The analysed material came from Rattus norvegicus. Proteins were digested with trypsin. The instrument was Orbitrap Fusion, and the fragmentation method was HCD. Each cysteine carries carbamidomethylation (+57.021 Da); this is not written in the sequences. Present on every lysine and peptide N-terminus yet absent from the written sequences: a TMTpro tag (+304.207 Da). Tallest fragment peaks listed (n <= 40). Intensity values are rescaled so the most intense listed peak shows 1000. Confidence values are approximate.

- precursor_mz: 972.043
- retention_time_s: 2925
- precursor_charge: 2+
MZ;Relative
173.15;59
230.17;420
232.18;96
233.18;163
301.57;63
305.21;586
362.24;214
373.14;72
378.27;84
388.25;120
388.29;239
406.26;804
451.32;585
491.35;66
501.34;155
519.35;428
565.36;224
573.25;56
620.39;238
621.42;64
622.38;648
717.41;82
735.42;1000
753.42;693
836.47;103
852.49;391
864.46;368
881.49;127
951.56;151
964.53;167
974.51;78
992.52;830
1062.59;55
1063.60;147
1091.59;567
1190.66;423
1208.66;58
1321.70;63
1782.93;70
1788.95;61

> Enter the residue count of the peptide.
Number of residues: 12.

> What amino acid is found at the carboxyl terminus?
Lysine, written K.

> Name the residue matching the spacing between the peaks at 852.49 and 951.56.
The interval measures 99.07 and matches valine (V), residue mass 99.07.

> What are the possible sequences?
  TLTDEQVVMGNK (0.99)

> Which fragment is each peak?
y1 451.32
y2 565.36
y3 622.38
y4 753.42
y5 852.49
y6 951.56
y8 1208.66
b1 406.26
b2 519.35
b3 620.39
b4 735.42
b5 864.46
b6 992.52
b7 1091.59
b8 1190.66
b9 1321.70
y7-NH3 1062.59
b2-H2O 501.34
b4-H2O 717.41
b6-H2O 974.51
a1 378.27
a2 491.35
a5 836.47
a6 964.53
a7 1063.60
int. DEQ 373.14
whole tag 305.21

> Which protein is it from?
VPS8 subunit of CORVET complex (Vps8, A0A8I5XWN5), residues 711 to 722; it is shared, with other genes numbering 1.